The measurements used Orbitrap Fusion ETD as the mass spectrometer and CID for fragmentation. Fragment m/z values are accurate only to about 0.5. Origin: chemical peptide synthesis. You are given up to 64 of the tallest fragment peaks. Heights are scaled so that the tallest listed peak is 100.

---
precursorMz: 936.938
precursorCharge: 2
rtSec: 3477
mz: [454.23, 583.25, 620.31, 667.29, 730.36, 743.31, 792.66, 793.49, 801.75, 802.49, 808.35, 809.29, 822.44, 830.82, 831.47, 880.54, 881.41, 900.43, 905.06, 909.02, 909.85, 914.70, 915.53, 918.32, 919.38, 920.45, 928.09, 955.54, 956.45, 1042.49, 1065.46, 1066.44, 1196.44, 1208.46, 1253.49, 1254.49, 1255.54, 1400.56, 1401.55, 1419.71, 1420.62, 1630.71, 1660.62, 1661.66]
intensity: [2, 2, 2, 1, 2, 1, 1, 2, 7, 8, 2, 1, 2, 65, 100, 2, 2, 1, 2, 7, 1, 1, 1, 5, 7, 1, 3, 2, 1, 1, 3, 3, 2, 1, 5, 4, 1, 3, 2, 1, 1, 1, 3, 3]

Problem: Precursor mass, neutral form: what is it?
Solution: 1871.861 Da, from (m/z − 1.00728) × 2.

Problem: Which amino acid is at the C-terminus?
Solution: Lysine (K)

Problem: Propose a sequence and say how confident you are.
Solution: VPYFGIMFSTFEFC[+57.0215]K (95%)

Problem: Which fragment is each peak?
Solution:
m/z 831.47: y6
m/z 918.32: y7
m/z 1065.46: y8
m/z 928.09: prec-H2O++
m/z 1066.44: y8 iso1